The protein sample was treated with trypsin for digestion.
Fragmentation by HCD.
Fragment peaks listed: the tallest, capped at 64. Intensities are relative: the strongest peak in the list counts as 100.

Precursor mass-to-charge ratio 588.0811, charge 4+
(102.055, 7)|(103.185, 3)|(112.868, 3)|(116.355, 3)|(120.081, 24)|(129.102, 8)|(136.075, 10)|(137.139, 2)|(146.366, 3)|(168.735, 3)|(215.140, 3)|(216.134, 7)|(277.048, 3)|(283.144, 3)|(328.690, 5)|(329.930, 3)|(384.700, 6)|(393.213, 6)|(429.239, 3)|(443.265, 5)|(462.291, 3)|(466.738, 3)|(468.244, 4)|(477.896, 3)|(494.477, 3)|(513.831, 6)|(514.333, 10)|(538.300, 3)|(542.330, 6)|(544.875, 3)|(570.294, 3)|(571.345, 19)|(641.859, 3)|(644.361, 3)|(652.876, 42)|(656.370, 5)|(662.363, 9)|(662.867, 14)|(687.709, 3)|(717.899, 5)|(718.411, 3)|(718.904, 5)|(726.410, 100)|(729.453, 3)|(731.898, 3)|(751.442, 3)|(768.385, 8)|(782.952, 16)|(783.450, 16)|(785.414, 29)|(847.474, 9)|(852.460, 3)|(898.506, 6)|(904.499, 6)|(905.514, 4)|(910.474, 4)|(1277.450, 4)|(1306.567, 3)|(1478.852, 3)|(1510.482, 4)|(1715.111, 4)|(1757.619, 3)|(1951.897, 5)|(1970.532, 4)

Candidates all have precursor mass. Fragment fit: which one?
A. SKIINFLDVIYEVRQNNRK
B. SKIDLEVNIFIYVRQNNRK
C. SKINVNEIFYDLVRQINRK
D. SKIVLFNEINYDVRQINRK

Choice C, SKINVNEIFYDLVRQINRK. b and y ion matches: 1 for A, 2 for B, 15 for C and 2 for D.

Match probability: 0.99
Matched peaks:
513.831 → y8(2+)
571.345 → y9(2+) +D
652.876 → y10(2+) +Y
726.410 → y11(2+) +F
782.952 → y12(2+) +I
847.474 → y13(2+) +E
904.499 → y14(2+) +N
216.134 → b2 +SK
443.265 → b4 +IN
542.330 → b5 +V
656.370 → b6 +N
328.690 → b6(2+)
785.414 → b7 +E
393.213 → b7(2+)
898.506 → b8 +I
129.102 → y1-H2O
644.361 → y10-NH3(2+)
717.899 → y11-NH3(2+)
768.385 → b7-NH3
384.700 → b7-NH3(2+)
514.333 → a5
102.055 → Imm-E
120.081 → Imm-F
136.075 → Imm-Y
783.450 → y12(2+) iso1